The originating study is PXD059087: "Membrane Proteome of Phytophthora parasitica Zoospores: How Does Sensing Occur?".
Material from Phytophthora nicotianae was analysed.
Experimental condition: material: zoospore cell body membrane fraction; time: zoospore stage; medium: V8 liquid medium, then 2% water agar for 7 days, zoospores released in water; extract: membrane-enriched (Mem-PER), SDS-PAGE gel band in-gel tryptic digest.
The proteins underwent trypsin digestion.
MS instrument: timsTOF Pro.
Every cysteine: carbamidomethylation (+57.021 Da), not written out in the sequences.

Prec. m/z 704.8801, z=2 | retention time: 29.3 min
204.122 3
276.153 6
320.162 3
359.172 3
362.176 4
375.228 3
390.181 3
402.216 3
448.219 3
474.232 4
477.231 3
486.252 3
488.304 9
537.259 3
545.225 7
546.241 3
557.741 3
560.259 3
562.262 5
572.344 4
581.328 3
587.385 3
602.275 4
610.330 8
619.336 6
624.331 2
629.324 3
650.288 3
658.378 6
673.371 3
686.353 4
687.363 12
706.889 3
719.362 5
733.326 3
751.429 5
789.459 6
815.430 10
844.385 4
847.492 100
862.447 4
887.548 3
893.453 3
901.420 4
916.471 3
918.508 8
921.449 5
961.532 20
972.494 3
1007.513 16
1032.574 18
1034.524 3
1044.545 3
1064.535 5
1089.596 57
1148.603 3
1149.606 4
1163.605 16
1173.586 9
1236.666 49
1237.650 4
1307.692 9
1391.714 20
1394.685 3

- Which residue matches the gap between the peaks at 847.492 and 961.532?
  With a residue mass of 114.043, asparagine (N) matches the gap of 114.040.

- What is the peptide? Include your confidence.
  TAFGANPYVIVEK
Est. probability: 0.99

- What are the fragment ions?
  276.153: y_2; 320.162: b_3; 359.172: b_4-H2O; 375.228: y_3; 448.219: b_5; 474.232: int. NPYV; 488.304: y_4; 545.225: b_6-NH3; 562.262: b_6; 572.344: int. PYVIV; 587.385: y_5; 610.330: y_11-NH3^2; 847.492: y_7; 893.453: a_9; 921.449: b_9; 961.532: y_8; 1032.574: y_9; 1034.524: b_10; 1089.596: y_10; 1236.666: y_11; 1307.692: y_12

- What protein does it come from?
  Uncharacterized protein (AM587_10004340, A0A0W8CW84), residues 1071 to 1083; it is shared, with other genes numbering 3.

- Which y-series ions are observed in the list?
  y2, y3, y4, y5, y7, y8, y9, y10, y11 and y12.

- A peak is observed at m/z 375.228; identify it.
  The annotation at m/z 375.228 is y_3, which stands for the last 3 residues (VEK), charge 1+.

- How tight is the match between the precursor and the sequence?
  The calculated m/z comes out at 704.8772, for an error of +4.1 ppm.